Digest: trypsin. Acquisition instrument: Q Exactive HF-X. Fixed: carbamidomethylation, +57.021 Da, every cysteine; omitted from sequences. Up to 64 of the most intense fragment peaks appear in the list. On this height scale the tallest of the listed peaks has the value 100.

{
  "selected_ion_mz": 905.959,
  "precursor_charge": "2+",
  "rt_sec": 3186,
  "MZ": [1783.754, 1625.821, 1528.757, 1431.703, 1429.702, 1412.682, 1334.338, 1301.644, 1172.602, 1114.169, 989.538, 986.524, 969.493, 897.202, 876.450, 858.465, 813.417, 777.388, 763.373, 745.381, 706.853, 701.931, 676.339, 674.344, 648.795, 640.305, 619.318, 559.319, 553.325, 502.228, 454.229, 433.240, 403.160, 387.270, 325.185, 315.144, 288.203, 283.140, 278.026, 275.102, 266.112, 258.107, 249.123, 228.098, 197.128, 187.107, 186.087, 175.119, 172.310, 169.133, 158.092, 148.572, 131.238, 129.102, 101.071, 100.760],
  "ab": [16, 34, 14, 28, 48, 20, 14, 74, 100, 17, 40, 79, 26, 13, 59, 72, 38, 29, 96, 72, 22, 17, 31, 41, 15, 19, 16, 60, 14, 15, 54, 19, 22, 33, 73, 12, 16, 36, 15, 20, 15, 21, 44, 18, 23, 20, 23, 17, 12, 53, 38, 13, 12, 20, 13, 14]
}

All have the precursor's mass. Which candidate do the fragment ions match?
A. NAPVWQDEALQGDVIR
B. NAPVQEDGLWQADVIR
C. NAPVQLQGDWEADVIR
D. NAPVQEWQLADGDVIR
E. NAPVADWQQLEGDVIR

It is D, NAPVQEWQLADGDVIR. Matches among the b and y ions: 10 for A, 11 for B, 10 for C, 16 for D and 10 for E.

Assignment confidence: 99%
Matched peaks: 101.071 -> immonium Q, 158.092 -> a2, 169.133 -> int PV-CO, 175.119 -> y1, 186.087 -> b2, 197.128 -> int PV, 258.107 -> int QE, 266.112 -> b3-NH3, 283.140 -> b3, 288.203 -> y2, 315.144 -> int WQ, 325.185 -> int PVQ, 387.270 -> y3, 454.229 -> int PVQE, 559.319 -> y5, 640.305 -> int PVQEW, 674.344 -> y6, 745.381 -> y7, 813.417 -> y14²⁺, 858.465 -> y8, 969.493 -> y9-NH3, 986.524 -> y9, 1172.602 -> y10, 1301.644 -> y11, 1412.682 -> y12-NH3, 1429.702 -> y12, 1528.757 -> y13, 1625.821 -> y14